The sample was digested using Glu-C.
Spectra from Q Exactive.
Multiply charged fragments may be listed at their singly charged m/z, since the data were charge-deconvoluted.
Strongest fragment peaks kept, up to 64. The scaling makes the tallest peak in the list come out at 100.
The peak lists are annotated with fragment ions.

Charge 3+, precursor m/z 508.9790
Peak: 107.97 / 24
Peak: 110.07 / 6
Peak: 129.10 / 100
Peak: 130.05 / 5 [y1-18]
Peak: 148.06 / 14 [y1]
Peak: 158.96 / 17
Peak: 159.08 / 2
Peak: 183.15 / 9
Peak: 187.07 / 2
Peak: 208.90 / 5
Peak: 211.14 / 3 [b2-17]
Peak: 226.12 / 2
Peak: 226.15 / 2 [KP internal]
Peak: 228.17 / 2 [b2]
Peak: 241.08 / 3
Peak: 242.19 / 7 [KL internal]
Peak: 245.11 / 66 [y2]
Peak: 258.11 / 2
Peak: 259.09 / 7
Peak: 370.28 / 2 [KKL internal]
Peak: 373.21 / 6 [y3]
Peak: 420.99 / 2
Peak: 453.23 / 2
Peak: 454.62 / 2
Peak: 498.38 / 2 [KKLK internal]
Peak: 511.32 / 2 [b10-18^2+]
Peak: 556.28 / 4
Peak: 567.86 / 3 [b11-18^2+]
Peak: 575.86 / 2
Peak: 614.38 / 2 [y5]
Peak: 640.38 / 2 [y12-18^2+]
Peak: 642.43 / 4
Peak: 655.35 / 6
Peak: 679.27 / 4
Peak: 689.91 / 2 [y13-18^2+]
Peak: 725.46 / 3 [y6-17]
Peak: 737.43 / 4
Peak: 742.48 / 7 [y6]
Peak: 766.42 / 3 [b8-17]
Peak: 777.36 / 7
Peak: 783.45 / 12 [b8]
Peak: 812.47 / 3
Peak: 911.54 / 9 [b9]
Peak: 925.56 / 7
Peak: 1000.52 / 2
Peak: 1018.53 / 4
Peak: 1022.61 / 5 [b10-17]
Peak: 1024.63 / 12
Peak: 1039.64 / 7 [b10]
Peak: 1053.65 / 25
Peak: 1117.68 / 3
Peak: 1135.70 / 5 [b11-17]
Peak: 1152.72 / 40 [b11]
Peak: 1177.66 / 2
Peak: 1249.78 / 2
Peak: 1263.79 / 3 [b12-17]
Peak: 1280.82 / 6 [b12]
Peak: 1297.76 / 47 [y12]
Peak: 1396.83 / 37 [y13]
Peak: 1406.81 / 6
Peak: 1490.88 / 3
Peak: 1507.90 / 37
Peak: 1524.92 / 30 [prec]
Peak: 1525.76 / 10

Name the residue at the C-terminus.
Glutamate [E].

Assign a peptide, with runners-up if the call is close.
KVAVRGGDKKLKPE, very strong, 99%

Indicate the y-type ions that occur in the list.
y1, y2, y3, y5, y6, y12 and y13.